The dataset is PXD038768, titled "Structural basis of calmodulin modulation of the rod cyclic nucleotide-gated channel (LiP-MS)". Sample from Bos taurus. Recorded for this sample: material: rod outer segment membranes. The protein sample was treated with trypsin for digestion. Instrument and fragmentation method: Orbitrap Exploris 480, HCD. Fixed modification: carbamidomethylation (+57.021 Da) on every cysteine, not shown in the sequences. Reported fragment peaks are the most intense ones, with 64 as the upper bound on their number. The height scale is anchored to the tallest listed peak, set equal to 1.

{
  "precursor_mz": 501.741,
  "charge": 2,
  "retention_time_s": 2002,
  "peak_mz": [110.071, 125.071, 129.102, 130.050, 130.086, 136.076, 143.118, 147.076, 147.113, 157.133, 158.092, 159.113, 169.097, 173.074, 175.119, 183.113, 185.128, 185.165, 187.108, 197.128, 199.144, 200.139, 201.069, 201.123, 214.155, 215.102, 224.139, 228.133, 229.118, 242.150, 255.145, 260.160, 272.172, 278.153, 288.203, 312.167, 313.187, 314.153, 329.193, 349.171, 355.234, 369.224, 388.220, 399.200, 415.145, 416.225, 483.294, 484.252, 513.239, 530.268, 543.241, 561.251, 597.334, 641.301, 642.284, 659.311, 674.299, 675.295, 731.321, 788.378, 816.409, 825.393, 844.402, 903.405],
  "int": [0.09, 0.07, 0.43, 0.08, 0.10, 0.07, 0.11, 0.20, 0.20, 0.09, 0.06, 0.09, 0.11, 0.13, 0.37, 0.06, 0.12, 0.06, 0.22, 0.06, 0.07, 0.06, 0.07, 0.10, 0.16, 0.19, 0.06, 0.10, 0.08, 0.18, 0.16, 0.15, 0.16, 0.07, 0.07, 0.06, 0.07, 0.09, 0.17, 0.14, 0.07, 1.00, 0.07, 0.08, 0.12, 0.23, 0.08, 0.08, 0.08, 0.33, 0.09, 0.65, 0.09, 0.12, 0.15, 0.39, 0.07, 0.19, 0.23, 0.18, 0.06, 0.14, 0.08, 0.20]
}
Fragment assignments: 561.251 y5, 129.102 y1-H2O, 187.108 a2, 903.405 y8, 147.113 y1, 215.102 b2, 675.295 y6, 788.378 y7, 349.171 y3, 415.145 internal-PDSD, 130.086 y1-NH3, 543.241 y5-H2O
Hits: {"VDLNPDSDK": "99%"}
Monoisotopic mass: 1001.4666 Da | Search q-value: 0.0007 | Neutral mass: 1001.467 Da | Residues the ladder does not order: P5-D6, S7-D8